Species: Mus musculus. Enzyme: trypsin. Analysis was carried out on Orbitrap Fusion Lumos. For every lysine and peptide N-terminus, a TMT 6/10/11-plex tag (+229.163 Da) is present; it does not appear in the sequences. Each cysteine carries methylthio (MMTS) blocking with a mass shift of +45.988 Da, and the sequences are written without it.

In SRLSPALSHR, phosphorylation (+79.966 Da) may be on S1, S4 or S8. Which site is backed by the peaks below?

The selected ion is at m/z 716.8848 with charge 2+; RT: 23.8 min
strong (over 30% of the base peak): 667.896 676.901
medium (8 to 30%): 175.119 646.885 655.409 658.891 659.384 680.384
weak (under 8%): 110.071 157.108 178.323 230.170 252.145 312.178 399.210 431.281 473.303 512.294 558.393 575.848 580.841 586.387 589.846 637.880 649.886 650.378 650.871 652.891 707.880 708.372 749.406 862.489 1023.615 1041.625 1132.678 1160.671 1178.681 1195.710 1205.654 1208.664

The site turns out to be S4: SRLS[Phospho]PALSHR. b2 at 473.303 and b3 at 586.387 can be explained by S4 but not by S1. There is a fit between y3 at 399.210, y4 at 512.294 and y6 at 680.384 and S4, and none between y3 at 399.210, y4 at 512.294 and y6 at 680.384 and S8.

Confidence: 0.99
Interpreted peaks: {"y1": 175.119, "y2": 312.178, "y3": 399.210, "y4": 512.294, "y6": 680.384, "b2": 473.303, "b3": 586.387, "y1-H2O": 157.108, "y7-H3PO4": 749.406, "y8-H3PO4": 862.489, "b4-H3PO4": 655.409, "b8-H3PO4": 1023.615, "b9-H3PO4": 1160.671, "b9-H3PO4^2": 580.841, "a3": 558.393, "precursor-H3PO4^2": 667.896, "precursor-H2O^2": 707.880, "precursor-NH3^2": 708.372, "imm H": 110.071, "intact tag": 230.170}